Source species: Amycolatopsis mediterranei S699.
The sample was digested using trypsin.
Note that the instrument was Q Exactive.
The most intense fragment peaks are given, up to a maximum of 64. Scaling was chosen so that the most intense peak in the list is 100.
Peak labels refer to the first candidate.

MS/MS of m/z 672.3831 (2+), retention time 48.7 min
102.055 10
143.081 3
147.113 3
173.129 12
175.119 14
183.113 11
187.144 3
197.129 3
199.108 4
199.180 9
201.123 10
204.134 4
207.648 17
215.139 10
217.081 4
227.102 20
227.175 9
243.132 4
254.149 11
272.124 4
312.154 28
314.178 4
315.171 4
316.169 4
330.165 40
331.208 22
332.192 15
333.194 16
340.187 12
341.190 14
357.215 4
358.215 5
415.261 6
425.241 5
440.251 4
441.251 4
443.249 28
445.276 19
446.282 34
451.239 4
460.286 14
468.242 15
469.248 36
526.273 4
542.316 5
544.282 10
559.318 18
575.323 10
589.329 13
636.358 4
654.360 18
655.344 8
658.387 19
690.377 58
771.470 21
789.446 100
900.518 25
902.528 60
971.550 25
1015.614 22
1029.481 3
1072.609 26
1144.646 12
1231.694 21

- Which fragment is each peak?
  102.055 → immonium E
175.119 → y1
254.149 → b3-H2O
314.178 → y3-NH3
331.208 → y3
559.318 → y5
658.387 → y6
771.470 → y7
900.518 → y8
971.550 → y9

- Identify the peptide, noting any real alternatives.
  ASLTAELVLDGVR
Probability: 99%
Probable second peptide in the scan: ISELLVTEALTR/2 at m/z 672.89, with b2 201.123, b3 330.165, b4 443.249, y4 460.286, y5 589.329, y6 690.377, y7 789.446, y8 902.528, y9 1015.614, y11 1231.694